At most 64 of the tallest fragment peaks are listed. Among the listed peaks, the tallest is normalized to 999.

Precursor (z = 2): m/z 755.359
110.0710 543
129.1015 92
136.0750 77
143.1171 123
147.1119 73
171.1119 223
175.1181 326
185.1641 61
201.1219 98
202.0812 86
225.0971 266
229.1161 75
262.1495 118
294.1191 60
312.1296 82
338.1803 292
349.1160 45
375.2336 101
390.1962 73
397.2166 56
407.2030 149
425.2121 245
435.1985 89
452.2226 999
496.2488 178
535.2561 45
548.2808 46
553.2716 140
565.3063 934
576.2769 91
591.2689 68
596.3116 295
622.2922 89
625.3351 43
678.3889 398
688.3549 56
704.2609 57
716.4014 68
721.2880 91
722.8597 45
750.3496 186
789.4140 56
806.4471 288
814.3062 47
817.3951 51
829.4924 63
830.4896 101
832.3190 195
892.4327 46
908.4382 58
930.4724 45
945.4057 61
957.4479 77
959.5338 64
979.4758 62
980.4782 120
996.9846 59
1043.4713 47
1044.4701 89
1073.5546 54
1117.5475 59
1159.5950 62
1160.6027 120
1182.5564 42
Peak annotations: 175.1181: y(1); 338.1803: y(2); 452.2226: y(3); 565.3063: y(4); 678.3889: y(5); 806.4471: y(6); 957.4479: y(7); 225.0971: b(2); 312.1296: b(3); 425.2121: b(4); 496.2488: b(5); 553.2716: b(6); 704.2609: b(7); 832.3190: b(8); 945.4057: b(9); 435.1985: y(3)-NH3; 548.2808: y(4)-NH3; 789.4140: y(6)-NH3; 294.1191: b(3)-H2O; 407.2030: b(4)-H2O; 535.2561: b(6)-H2O; 814.3062: b(8)-H2O; 397.2166: a(4); 201.1219: int SL; 110.0710: imm. H; 136.0750: imm. Y
Rank 1: HSSLAGC[Trioxidation]QIINYR (prob. 0.90)
Mods: trioxidation on C7
Elemental formula: C62H100N20O22S
Matched intensity: 64%
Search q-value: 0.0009
Order taken from the database: H1-S2

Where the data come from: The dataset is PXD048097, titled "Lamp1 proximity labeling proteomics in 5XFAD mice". The sample derives from Mus musculus. Experimental condition: treatment: proximity labeling with Lamp1 bait. Peptides were generated by digestion with trypsin. Note that the data were acquired on Q Exactive with HCD fragmentation.